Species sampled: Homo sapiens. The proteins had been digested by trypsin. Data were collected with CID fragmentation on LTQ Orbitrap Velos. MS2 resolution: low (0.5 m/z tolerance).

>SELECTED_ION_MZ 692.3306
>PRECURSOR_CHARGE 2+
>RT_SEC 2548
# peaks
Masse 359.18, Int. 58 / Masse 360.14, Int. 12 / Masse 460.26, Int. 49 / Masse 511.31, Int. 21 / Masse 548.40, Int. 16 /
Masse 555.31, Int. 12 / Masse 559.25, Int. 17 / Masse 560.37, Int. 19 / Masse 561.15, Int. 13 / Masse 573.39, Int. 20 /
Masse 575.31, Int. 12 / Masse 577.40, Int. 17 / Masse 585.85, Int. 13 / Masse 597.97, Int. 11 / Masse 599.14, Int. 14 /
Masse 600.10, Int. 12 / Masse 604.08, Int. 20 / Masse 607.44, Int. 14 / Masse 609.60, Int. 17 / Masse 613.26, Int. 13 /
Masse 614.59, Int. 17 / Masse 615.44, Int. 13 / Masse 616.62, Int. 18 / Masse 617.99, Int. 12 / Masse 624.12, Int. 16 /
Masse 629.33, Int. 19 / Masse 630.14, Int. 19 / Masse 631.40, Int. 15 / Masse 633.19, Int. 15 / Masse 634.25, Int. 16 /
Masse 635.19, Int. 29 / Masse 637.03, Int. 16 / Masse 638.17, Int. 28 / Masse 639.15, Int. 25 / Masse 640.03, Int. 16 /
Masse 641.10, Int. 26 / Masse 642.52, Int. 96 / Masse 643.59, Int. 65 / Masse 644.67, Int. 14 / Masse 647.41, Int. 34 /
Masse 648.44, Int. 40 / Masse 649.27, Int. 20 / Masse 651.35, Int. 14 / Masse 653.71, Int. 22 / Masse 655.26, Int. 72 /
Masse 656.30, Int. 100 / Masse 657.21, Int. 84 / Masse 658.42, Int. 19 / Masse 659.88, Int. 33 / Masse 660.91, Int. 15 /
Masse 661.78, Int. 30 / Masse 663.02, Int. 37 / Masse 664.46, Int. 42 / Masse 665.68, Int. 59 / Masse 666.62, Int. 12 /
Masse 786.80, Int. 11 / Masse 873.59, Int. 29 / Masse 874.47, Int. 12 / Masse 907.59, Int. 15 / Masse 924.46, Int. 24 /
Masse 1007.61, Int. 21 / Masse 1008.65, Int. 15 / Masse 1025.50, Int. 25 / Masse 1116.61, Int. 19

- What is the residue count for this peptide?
  It contains 12 residues.

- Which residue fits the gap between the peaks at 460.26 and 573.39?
  Delta = 113.13; match: leucine or isoleucine (L/I) (residue mass 113.08).

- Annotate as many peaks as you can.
  y3 +PDK 359.18, y4 +T 460.26, y5 +L 573.39, y8 +SNV 873.59, y9 +Y(ph) 1116.61, b4 511.31, b8 924.46, b9 +T 1025.50, y5-H2O 555.31, y3 M+1 360.14, y8 M+1 874.47

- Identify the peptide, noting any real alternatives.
  GPLY(ph)SNVLTPDK, 0.98

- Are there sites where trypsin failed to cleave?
  None present.

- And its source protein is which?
  C2 calcium-dependent domain-containing protein 4C (C2CD4C, Q8TF44), residues 35 to 46.

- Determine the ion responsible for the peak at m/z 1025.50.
  The signal at m/z 1025.50 corresponds to b9, namely the first 9 residues (GPLYSNVLT), charge 1+.

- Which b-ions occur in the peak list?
  b4, b8 and b9.